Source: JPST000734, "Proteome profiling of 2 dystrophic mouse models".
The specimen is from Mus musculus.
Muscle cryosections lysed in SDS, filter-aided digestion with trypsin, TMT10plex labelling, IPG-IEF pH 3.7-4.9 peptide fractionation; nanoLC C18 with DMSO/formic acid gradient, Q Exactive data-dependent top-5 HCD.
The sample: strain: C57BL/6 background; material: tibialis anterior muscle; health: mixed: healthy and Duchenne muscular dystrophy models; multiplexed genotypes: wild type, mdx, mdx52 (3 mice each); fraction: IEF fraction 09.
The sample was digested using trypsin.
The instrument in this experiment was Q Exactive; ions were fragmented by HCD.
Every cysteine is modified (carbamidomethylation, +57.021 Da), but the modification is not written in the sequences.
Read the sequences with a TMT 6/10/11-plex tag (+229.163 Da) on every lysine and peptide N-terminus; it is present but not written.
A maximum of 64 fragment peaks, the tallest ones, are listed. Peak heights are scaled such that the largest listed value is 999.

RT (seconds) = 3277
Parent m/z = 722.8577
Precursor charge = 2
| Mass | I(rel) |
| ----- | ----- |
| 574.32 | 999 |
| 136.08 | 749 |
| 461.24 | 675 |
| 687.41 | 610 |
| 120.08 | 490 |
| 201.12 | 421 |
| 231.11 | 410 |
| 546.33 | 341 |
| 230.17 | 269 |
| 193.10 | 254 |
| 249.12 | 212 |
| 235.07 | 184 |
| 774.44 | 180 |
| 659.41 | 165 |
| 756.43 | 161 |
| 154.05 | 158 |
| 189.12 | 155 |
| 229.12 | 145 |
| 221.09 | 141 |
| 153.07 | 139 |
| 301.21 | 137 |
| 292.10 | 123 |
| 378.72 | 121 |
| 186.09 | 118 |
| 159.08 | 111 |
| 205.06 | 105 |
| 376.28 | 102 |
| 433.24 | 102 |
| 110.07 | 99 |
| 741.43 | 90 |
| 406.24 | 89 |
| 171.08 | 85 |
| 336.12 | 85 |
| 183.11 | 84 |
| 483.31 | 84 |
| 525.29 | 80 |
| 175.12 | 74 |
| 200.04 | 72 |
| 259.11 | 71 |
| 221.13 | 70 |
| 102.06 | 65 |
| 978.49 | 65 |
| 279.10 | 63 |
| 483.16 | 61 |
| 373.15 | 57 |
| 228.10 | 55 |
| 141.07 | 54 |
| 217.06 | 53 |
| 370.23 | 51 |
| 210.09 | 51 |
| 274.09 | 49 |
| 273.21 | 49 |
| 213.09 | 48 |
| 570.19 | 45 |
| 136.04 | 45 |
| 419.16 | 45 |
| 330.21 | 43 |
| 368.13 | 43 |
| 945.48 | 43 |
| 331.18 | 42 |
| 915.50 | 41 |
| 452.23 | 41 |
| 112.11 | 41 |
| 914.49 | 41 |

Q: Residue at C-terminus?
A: G (glycine).

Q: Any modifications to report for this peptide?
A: Yes, report oxidation on M6.

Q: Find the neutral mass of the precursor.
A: 1443.701 Da, obtained as 2 × (m/z − 1.00728).

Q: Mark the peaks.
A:
m/z 574.32: b3+
m/z 136.08: Imm-Y
m/z 461.24: b2+
m/z 687.41: b4+
m/z 201.12: int IS
m/z 546.33: a3+
m/z 230.17: tag ion
m/z 193.10: int GY-CO
m/z 235.07: int SM(ox)
m/z 774.44: b5+
m/z 659.41: a4+
m/z 756.43: b5-H2O+
m/z 189.12: y2+
m/z 229.12: int DL
m/z 221.09: int GY
m/z 301.21: b1+
m/z 292.10: int SM(ox)G
m/z 205.06: int M(ox)G
m/z 433.24: a2+
m/z 336.12: int GYD
m/z 183.11: int IS-H2O
m/z 978.49: b7+
m/z 279.10: int YD
m/z 483.16: int M(ox)GYD
m/z 217.06: int SM(ox)-H2O
m/z 274.09: int SM(ox)G-H2O
m/z 273.21: a1+
m/z 368.13: int M(ox)GY
m/z 915.50: b7-CH4SO+ 13C
m/z 914.49: b7-CH4SO+

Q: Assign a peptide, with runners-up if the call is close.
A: ACLISM(ox)GYDLG (very high)

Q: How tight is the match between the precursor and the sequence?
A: The calculated m/z is 722.8543, so the error is +4.7 ppm.

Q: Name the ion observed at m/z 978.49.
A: That peak, m/z 978.49, is b7+: the first 7 residues (ACLISMG), charge 1+.